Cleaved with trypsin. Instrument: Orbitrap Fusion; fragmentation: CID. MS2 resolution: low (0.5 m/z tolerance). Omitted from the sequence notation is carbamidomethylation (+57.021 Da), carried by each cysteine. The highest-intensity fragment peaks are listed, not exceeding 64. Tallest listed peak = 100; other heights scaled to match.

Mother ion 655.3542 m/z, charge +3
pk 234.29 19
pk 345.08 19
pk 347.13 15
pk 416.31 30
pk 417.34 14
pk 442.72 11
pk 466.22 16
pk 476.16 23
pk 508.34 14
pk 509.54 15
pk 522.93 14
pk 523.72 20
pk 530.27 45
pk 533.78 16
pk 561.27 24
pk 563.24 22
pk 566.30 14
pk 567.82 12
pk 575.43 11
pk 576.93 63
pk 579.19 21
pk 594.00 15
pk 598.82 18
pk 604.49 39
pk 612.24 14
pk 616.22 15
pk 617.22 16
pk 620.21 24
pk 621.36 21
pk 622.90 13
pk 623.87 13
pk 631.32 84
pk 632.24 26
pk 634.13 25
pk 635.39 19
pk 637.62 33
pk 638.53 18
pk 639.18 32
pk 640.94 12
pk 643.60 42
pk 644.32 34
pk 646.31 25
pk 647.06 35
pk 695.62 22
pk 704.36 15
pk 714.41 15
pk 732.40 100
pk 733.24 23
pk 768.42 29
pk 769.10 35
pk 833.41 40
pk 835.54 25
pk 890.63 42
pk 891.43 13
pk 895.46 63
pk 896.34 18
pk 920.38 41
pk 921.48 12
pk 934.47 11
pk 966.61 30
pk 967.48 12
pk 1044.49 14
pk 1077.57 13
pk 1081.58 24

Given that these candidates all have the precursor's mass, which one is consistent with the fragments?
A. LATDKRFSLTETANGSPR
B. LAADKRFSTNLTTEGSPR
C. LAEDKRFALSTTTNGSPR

(C)

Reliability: 99%
Ion assignments:
y4 416.31
y5 +N 530.27
y6 +T 631.32
y7 +T 732.40
y8 +T 833.41
y9 +S 920.38
y13^2 704.36
y14^2 +K 768.42
y16^2 +ED 890.63
b8^2 466.22
b9^2 +L 522.93
b10^2 +S 566.30
b17^2 895.46
y6 13C 632.24
y7 13C 733.24
y9 13C 921.48